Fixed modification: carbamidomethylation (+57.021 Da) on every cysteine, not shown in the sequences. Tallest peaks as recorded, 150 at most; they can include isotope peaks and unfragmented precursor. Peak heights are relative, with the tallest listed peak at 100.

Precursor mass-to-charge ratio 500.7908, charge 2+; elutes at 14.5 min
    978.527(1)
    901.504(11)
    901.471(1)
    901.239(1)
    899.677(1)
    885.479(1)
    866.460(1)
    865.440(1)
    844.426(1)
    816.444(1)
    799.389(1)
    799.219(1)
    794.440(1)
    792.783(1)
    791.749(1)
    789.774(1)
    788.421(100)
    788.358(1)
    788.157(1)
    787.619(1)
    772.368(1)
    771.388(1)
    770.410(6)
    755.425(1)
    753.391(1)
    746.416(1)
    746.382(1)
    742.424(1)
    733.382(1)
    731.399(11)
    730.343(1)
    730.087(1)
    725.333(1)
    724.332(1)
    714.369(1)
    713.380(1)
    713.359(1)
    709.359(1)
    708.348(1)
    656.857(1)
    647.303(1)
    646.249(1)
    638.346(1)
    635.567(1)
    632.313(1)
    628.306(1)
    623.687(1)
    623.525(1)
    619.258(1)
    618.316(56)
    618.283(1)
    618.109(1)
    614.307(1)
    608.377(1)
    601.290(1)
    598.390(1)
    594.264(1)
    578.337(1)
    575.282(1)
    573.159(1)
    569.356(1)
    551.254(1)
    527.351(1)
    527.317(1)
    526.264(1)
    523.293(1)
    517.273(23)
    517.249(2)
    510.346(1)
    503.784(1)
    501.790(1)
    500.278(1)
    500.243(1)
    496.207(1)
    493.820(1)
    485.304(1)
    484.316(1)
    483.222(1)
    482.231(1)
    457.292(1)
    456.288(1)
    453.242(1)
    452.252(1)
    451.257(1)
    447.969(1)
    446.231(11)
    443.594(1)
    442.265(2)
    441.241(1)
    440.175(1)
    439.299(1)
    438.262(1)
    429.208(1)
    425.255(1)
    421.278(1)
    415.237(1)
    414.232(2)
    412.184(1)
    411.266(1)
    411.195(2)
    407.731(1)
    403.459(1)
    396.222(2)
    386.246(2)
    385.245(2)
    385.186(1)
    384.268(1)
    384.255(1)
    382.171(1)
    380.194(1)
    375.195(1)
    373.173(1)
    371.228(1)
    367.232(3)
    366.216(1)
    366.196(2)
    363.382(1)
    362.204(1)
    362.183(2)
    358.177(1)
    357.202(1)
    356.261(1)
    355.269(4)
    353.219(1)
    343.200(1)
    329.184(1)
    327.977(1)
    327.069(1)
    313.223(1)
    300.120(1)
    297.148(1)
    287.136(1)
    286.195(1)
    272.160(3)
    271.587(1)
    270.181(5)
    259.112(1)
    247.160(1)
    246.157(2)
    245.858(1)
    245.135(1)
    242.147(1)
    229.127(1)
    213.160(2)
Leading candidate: VLGLTAAEAR - very strong
Mods: none
Mass error: -4.2 ppm
Explained intensity: 75%
Bonds covered: 8 of 9
Protein match: Sel1 domain protein repeat-containing protein (Amuc_1976, B2UNS3)
Species: Akkermansia muciniphila
Measured neutral mass: 999.567 Da
What each peak is:
* 788.421 = y8+
* 618.316 = y6+
* 517.273 = y5+
* 446.231 = y4+
* 901.504 = y9+
* 731.399 = y7+
* 770.410 = y8-H2O+
* 270.181 = b3+
* 272.160 = internal GLT
* 213.160 = b2+
* 385.245 = internal LGLT
* 246.157 = y2+
* 484.316 = b5+
* 601.290 = y6-NH3+
* 771.388 = y8-NH3+
* 714.369 = y7-NH3+
* 451.257 = y9++
* 357.202 = y7-H2O++
* 229.127 = y2-NH3+
* 755.425 = b8+
* 375.195 = y3+
* 608.377 = b7-H2O+
* 429.208 = y4-NH3+
* 358.177 = y3-NH3+
* 373.173 = internal TAAE
* 713.380 = y7-H2O+

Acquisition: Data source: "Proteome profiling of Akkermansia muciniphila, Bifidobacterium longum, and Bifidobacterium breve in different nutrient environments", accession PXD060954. This sample is of Akkermansia muciniphila ATCC BAA-835 origin. Recorded for this sample: strain: ATCC BAA-835; treatment: monoculture; medium: BHI base medium; material: cell pellet; time: 24 h. Cleavage enzyme: trypsin. Instrument for these spectra: timsTOF Pro.